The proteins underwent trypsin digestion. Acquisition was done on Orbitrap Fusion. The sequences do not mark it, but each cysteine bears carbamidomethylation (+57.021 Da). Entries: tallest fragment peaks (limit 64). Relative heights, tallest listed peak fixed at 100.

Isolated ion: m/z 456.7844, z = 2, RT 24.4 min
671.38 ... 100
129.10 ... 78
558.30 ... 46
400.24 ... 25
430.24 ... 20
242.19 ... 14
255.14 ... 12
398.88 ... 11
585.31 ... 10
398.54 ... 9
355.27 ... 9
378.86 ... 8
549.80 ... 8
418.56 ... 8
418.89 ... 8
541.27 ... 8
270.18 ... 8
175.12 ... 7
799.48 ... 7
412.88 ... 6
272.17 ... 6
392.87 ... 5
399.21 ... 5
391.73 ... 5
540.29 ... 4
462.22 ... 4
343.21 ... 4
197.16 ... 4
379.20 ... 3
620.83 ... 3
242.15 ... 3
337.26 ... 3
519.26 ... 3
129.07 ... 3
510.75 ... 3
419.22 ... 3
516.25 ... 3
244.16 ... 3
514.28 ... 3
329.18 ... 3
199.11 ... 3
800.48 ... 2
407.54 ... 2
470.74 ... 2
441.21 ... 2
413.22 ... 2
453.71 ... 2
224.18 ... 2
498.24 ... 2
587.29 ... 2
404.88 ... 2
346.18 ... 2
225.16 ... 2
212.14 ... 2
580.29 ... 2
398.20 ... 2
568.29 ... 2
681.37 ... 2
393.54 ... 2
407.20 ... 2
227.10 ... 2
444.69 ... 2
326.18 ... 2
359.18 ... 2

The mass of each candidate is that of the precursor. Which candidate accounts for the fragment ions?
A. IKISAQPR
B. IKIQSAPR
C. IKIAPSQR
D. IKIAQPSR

Selected: B, IKIQSAPR. Ion types: b and y; matched: 8 for A, 10 for B, 7 for C and 7 for D.

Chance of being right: 0.99
Annotation: y1 = 175.12, b2-H2O = 224.18, b2-NH3 = 225.16, int(IQ) = 242.15, b2 = 242.19, y2-NH3 = 255.14, y2 = 272.17, y3-NH3 = 326.18, int(IQS) = 329.18, b3-H2O = 337.26, y3 = 343.21, b3 = 355.27, y7-NH3 2+ = 391.73, y7 2+ = 400.24, y4-NH3 = 413.22, y4 = 430.24, y5-H2O = 540.29, y5-NH3 = 541.27, y5 = 558.30, y6 = 671.38, y7 = 799.48